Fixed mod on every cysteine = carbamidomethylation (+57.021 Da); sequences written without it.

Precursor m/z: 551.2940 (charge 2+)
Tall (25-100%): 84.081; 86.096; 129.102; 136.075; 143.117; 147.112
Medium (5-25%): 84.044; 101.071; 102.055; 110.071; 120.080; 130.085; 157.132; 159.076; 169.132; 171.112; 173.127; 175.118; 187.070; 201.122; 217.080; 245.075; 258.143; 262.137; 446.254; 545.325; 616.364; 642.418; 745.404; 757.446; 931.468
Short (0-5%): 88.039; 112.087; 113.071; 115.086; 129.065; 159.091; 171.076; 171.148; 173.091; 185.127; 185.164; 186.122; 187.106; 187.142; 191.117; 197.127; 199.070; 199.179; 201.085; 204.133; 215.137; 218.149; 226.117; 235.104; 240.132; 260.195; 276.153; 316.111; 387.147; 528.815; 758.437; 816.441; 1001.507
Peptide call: GLN[+0.9840]AEAVGLEK
How sure: 0.99
Elemental formula: C47H80N12O18
Calculated monoisotopic mass: 1100.5714 Da
Precursor mass error: +1.9 ppm
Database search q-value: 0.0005
Order not fixed by the main ion series: G1-L2, G8-L9
Assignments:
84.044 → imm(E-H2O)
84.081 → imm(K-NH3)
86.096 → imm(L/I)
102.055 → imm(E)
129.102 → y1-H2O+
130.085 → y1-NH3+
143.117 → a2+
147.112 → y1+
159.076 → N[+0.9840]A-CO internal
171.112 → b2+
173.091 → AE-CO internal
187.070 → N[+0.9840]A internal
201.085 → AE internal
258.143 → a3+
276.153 → y2+
316.111 → N[+0.9840]AE internal
387.147 → N[+0.9840]AEA internal
446.254 → y4+
545.325 → y5+
616.364 → y6+
745.404 → y7+
816.441 → y8+
931.468 → y9+

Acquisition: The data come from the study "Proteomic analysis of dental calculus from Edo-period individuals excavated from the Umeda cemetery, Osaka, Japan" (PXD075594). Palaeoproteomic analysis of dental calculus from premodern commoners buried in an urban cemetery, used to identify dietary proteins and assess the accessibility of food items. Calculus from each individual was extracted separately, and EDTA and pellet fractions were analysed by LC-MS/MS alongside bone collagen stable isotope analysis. The digestion used trypsin. MS instrument: Q Exactive Plus | fragmentation: HCD.